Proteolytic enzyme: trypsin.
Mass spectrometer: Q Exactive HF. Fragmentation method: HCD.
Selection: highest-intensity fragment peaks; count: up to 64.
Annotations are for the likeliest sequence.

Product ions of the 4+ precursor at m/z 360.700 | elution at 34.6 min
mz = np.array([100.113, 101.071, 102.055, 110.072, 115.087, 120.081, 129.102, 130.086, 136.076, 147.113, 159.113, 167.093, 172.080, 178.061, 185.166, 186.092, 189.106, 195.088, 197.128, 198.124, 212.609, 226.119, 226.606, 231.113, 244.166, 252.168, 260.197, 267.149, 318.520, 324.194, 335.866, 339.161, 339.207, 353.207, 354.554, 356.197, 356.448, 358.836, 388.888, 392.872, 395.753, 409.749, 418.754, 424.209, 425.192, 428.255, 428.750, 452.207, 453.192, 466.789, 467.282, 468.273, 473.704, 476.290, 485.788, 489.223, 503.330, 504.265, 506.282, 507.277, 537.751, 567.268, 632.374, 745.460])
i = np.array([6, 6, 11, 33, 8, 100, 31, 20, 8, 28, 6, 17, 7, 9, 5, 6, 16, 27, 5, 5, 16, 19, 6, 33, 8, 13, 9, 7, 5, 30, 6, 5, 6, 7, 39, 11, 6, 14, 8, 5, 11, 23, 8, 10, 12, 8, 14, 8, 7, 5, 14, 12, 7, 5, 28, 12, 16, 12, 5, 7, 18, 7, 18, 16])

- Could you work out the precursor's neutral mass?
  Taking the proton mass 1.00728 off the m/z and then multiplying by 4 gives 1438.771 Da.

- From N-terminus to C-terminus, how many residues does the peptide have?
  It contains 12 residues.

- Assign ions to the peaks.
  147.113 [y1 +K], 503.330 [y4 +TRV], 252.168 [y4²⁺], 632.374 [y5 +E], 745.460 [y6 +I], 485.788 [y8²⁺ +PQ], 324.194 [y8³⁺], 388.888 [y10³⁺ +GH], 567.268 [b5], 129.102 [y1-H2O], 130.086 [y1-NH3], 428.255 [y7-H2O²⁺], 428.750 [y7-NH3²⁺], 452.207 [b4-H2O], 453.192 [b4-NH3], 226.606 [b4-H2O²⁺], 339.161 [b6-H2O²⁺], 101.071 [a1], 356.197 [prec-H2O⁴⁺], 167.093 [internal GH-CO], 195.088 [internal GH], 198.124 [internal PQ-CO], 226.119 [internal PQ], 102.055 [immonium E], 110.072 [immonium H], 120.081 [immonium F], 356.448 [prec-H2O⁴⁺ M+1]

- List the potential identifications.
  QFGHPQIETRVK
Reliability: 0.99

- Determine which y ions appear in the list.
  y1, y4, y5, y6, y8 and y10.

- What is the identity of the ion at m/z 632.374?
  At m/z 632.374: y5, corresponding to the last 5 residues (ETRVK), charge 1+.

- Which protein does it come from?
  Spectrin beta chain, erythrocytic (Sptb, P15508), residues 700 to 711.